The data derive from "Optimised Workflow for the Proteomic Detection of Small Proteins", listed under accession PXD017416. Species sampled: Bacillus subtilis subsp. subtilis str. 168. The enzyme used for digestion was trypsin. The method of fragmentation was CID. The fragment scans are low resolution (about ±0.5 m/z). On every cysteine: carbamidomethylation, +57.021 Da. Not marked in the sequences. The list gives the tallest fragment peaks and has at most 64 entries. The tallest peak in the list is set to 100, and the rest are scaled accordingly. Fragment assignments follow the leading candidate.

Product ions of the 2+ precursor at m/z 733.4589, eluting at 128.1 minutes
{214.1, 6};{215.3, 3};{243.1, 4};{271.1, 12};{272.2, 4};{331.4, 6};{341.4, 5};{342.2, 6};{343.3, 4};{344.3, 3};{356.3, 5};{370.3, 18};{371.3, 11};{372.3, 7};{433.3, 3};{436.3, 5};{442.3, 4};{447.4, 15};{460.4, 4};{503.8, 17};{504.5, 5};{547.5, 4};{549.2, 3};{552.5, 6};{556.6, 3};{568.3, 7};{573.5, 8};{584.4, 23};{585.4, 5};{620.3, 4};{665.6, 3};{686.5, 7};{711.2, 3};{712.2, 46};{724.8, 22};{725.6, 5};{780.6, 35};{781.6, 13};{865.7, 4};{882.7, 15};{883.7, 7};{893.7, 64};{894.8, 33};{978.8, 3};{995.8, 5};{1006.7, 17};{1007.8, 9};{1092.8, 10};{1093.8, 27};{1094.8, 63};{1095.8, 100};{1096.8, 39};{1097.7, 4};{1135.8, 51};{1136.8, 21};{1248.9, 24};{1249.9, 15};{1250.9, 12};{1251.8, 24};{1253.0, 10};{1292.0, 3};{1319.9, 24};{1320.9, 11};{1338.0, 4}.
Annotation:
m/z 214.1: b2
m/z 331.4: y3
m/z 342.2: a3
m/z 370.3: b3
m/z 442.3: y4-H2O
m/z 447.4: b8²⁺
m/z 460.4: y4
m/z 549.2: y10²⁺
m/z 573.5: y5
m/z 584.4: b5
m/z 585.4: b5 isotope
m/z 686.5: y6
m/z 724.8: p-H2O²⁺
m/z 780.6: b7
m/z 781.6: b7 isotope
m/z 882.7: y8
m/z 883.7: y8 isotope
m/z 893.7: b8
m/z 894.8: b8 isotope
m/z 995.8: y9
m/z 1006.7: b9
m/z 1007.8: b9 isotope
m/z 1096.8: y10
m/z 1097.7: y10 isotope
m/z 1135.8: b10
m/z 1136.8: b10 isotope
m/z 1248.9: b11
m/z 1249.9: b11 isotope
m/z 1292.0: a12
m/z 1319.9: b12
m/z 1320.9: b12 isotope
Candidates, best first:
1) [Carbamyl]-GLRTIPVILEIAK - probable
Modified residues: carbamylation on the N-terminus | Formula: C67H120N18O18 | Calculated monoisotopic mass: 1464.9028 Da | Mass error: +0.3 ppm | Matched intensity: 55% | Bonds covered: 10 of 12 | From protein: Probable 6-phospho-beta-glucosidase (licH, P46320) | Protein positions: 122-134 | Measured neutral mass: 1464.903 Da